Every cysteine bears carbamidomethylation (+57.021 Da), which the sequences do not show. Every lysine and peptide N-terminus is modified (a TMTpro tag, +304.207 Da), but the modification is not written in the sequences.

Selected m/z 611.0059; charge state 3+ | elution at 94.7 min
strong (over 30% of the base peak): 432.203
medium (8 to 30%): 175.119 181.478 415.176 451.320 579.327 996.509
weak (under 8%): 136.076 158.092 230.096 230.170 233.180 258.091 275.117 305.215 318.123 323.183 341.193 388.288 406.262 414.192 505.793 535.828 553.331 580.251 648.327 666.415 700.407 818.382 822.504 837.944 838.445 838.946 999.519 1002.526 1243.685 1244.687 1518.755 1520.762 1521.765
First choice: KFEGLTDPCR
Probability: 0.90
Alternatives: none in contention
Modified residues: only the fixed ones
Theoretical neutral mass: 1829.9955 Da
Mass error: +0.2 ppm
Cleavages seen: 4 of 9
Protein: Rap guanine nucleotide exchange factor-like 1 (Rapgefl1, Q68EF8)
Taxon: Mus musculus
Neutral mass: 1829.996 Da
Residues whose order the peaks leave open: K1-E3, L5-D7, P8-C9
Annotation:
175.119,y1
432.203,y3
818.382,y7
535.828,b4²⁺
700.407,b7²⁺
158.092,y1-NH3
318.123,y2-NH3
414.192,y3-H2O
415.176,y3-NH3
230.096,int PC-CO
258.091,int PC
305.215,intact tag

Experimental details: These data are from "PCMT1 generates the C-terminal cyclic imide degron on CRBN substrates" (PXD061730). The study covers Homo sapiens and Mus musculus. Conditions of this sample: run type: fraction series; material: hippocampus; tmt channels: wild type and Crbn knockout mice (4 each); fraction: 14. Enzyme: trypsin. Recorded with HCD fragmentation (instrument: Orbitrap Eclipse).